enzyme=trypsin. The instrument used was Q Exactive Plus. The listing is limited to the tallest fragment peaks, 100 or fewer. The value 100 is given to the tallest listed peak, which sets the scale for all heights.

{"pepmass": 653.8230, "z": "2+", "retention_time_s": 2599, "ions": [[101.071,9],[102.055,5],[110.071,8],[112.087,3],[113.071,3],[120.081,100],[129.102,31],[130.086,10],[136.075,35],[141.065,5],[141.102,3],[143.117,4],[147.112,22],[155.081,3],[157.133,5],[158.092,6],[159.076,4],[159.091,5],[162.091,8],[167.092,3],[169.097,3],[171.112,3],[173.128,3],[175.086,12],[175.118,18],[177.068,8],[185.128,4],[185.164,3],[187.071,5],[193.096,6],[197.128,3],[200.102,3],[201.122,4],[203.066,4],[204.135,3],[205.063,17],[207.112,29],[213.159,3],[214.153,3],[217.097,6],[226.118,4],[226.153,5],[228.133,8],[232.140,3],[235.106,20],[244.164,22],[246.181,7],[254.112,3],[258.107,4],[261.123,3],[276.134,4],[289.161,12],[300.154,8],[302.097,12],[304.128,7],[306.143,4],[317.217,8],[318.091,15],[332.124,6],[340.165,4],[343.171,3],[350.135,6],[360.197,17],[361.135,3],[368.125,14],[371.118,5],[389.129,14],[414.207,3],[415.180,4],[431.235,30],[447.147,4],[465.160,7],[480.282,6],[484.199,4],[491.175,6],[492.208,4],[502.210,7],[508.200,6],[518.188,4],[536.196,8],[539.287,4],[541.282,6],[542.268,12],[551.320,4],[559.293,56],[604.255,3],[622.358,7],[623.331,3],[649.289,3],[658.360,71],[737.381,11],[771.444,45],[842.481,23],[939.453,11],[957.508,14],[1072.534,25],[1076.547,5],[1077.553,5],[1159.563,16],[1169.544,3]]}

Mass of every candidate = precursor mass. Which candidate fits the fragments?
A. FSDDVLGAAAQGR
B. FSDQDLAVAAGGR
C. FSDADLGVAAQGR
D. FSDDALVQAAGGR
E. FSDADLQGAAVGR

Answer: D, FSDDALVQAAGGR. In terms of matched b and y ions, the counts are 11 for A, 10 for B, 13 for C, 16 for D and 11 for E.

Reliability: 0.99
Marked peaks: [(101.071, "imm Q"), (112.087, "imm R-NH3"), (120.081, "imm F"), (157.133, "int AL-CO"), (158.092, "y1-NH3"), (159.076, "int DA-CO"), (175.118, "y1"), (185.128, "int AL"), (185.164, "int LV-CO"), (187.071, "int DA"), (200.102, "int QA"), (203.066, "int SD"), (207.112, "a2"), (213.159, "int LV"), (217.097, "b2-H2O"), (228.133, "int VQ"), (232.140, "y2"), (235.106, "b2"), (289.161, "y3"), (300.154, "int DAL"), (302.097, "int DDA"), (318.091, "int SDD"), (332.124, "b3-H2O"), (343.171, "y4-NH3"), (350.135, "b3"), (360.197, "y4"), (389.129, "int SDDA"), (414.207, "y5-NH3"), (415.180, "int DDAL"), (431.235, "y5"), (447.147, "b4-H2O"), (465.160, "b4"), (508.200, "a5"), (518.188, "b5-H2O"), (536.196, "b5"), (542.268, "y6-NH3"), (559.293, "y6"), (658.360, "y7"), (771.444, "y8"), (842.481, "y9"), (957.508, "y10"), (1072.534, "y11"), (1159.563, "y12")]